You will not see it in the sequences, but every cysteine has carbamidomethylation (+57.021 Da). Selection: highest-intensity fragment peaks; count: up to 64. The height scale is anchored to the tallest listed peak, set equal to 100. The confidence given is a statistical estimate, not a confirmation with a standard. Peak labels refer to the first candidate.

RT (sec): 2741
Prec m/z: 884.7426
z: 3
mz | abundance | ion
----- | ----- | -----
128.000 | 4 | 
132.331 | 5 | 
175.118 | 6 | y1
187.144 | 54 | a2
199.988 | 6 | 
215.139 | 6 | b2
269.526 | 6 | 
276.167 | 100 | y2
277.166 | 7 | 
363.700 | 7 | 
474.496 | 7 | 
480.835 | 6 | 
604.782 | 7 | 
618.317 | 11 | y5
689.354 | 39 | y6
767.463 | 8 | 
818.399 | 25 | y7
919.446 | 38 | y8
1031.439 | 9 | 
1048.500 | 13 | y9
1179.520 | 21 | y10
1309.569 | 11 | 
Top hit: TITSQDKPSGNDVEMETEANLDTR at M+1
Estimated probability: 90%
Modifications: none | Molecular formula: C106H175N31O46S | Cleavages seen: 9 of 23 | Protein: Telomeric repeat-binding factor 1 (TERF1, P54274)

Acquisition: The sample under study is from Homo sapiens. Proteolysis was carried out with trypsin. The technique used to fragment the peptides was HCD.